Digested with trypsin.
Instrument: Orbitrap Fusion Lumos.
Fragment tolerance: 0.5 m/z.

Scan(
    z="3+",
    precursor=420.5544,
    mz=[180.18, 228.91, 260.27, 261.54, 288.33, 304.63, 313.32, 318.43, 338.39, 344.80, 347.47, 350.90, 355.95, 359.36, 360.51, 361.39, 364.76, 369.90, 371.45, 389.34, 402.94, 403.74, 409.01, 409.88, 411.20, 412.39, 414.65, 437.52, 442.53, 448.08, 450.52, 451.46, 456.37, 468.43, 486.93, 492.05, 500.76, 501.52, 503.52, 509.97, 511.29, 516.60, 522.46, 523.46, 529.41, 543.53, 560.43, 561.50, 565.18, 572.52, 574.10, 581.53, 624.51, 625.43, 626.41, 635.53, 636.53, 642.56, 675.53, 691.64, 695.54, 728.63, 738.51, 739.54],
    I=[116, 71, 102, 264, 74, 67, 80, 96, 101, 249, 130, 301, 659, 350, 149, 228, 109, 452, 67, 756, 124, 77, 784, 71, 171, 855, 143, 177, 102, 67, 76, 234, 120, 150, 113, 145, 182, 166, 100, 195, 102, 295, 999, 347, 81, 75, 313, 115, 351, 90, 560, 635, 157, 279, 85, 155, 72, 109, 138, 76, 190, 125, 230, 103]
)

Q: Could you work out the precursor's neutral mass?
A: A neutral mass of 1258.641 Da follows from (m/z − 1.00728) × 3.

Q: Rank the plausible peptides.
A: IKVDEDGNELK (confidence 95%)

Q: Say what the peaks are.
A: 389.34 y3; 574.10 y10^2+; 560.43 y5; 350.90 b6^2+; 509.97 y9^2+; 500.76 b9^2+ or y9-18^2+; 414.65 p-18^3+; 675.53 y6; 402.94 y7^2+; 456.37 b4; 561.50 y5 isotope; 260.27 y2; 338.39 y6^2+; 313.32 a3; 228.91 b4^2+

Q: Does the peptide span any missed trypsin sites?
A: Missed cleavage count: 1; located after K2.